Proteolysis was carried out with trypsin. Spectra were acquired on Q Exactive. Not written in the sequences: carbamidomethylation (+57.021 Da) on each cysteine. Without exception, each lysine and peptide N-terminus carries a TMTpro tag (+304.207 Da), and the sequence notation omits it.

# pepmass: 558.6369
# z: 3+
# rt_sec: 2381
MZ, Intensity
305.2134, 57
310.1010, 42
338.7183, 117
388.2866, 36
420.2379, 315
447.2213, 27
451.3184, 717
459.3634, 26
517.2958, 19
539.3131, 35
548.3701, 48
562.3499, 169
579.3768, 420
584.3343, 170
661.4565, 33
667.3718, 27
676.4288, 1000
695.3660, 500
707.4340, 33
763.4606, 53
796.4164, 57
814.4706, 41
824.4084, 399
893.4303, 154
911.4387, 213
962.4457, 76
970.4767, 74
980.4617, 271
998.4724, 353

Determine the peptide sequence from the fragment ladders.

The neutral mass of the precursor (m/z 558.6369, 3+) is 1672.889 Da.

y ladder, starting at 19.018 for water plus a proton, read from the C-terminus:
y1 451.3184: +432.3006 = K(+304.21)
y2 579.3768: +128.0584 = Q
y3 676.4288: +97.0520 = P
y4 763.4606: +87.0318 = S
Gap between the last y ion and the whole peptide (MH+): 910.44 = residues left unassigned

b ions read from the N-terminal end; the starting point is a proton (1.007):
b1 420.2379: +419.2306 = D with the terminal +304.21
b3 695.3660: +275.1281 = a gap (could be F + Q, in either order)
b4 824.4084: +129.0424 = E
b5 911.4387: +87.0303 = S
b6 998.4724: +87.0337 = S
How far from the last b ion to MH+ minus water? 657.41 = residues left unassigned

Putting the steps together: D[gap 275.1281]ESSPQK. This is not a full sequence.

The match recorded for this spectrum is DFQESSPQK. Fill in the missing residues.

275.1281 Da is FQ, whose residues add up to 275.127.
Peptide mass: 1672.892 Da (calculated).

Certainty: 0.99
Assigned peaks: 676.4288 [y3] | 451.3184 [y1] | 695.3660 [b3] | 579.3768 [y2] | 824.4084 [b4] | 998.4724 [b6] | 420.2379 [b1] | 980.4617 [b6-H2O] | 911.4387 [b5] | 562.3499 [y2-NH3] | 893.4303 [b5-H2O] | 338.7183 [y3++] | 970.4767 [a6] | 305.2134 [whole tag] | 796.4164 [a4] | 763.4606 [y4] | 539.3131 [a2] | 667.3718 [a3]